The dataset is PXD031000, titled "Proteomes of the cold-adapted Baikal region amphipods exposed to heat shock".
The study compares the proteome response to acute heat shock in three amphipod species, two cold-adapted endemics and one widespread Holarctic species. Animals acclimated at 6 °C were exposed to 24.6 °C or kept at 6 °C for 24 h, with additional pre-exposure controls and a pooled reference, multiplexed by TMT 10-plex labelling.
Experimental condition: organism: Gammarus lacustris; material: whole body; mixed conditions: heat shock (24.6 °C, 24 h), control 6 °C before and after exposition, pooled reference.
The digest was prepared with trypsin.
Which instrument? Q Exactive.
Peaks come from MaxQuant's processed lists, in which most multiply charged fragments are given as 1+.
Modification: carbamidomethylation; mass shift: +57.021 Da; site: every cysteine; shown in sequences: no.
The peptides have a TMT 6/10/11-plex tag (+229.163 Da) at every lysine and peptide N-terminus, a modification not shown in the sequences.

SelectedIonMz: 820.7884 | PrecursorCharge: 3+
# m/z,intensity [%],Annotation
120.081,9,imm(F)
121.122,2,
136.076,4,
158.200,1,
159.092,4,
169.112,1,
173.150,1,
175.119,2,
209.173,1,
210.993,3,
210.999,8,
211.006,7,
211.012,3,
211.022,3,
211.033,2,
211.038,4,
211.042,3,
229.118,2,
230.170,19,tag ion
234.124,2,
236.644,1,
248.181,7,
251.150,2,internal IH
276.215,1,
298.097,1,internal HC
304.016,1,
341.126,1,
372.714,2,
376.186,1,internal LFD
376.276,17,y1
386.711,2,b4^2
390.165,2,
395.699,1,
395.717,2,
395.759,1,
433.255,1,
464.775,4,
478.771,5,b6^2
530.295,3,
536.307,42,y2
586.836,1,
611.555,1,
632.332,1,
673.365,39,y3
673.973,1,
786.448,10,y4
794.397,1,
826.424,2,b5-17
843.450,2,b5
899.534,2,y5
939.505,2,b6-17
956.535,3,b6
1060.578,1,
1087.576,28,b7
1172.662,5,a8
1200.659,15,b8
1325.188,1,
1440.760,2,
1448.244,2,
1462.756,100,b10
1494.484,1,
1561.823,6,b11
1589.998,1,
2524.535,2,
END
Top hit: QRQ[Deamidated]EALMLFDVLIHCK [0.90] / Q[Deamidated]RQEALMLFDVLIHCK [0.05]
Calculated mass: 2459.3435 Da
Share of listed intensity explained: 76%
Cleavages seen: 11 of 15
Observed mass: 2459.343 Da